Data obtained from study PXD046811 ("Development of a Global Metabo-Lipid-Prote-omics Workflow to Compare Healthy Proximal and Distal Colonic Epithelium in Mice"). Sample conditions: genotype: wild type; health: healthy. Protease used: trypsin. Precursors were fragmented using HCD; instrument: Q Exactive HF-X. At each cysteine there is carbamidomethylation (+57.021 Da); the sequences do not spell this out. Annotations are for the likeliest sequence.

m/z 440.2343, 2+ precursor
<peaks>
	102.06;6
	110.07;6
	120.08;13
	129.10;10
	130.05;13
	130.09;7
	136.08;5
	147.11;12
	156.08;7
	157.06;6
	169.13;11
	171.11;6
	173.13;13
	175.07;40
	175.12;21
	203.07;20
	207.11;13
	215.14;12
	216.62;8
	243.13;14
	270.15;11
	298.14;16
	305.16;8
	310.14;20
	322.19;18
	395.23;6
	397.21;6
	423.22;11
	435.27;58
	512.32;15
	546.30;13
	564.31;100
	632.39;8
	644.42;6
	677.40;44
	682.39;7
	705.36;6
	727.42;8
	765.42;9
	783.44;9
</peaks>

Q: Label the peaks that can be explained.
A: 102.06 -> immonium E | 120.08 -> immonium F | 175.07 -> a2 | 175.12 -> y1 | 203.07 -> b2 | 215.14 -> int. LE-CO | 243.13 -> int. LE | 298.14 -> b3-H2O | 305.16 -> y2-NH3 | 322.19 -> y2 | 435.27 -> y3 | 546.30 -> y4-H2O | 564.31 -> y4 | 677.40 -> y5

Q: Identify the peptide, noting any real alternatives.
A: DSLELFR
Assignment confidence: 0.99

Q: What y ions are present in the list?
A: y1, y2, y3, y4 and y5.

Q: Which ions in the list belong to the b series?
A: b2.

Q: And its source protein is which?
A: 26S proteasome non-ATPase regulatory subunit 5 (Psmd5, Q8BJY1), residues 394 to 400.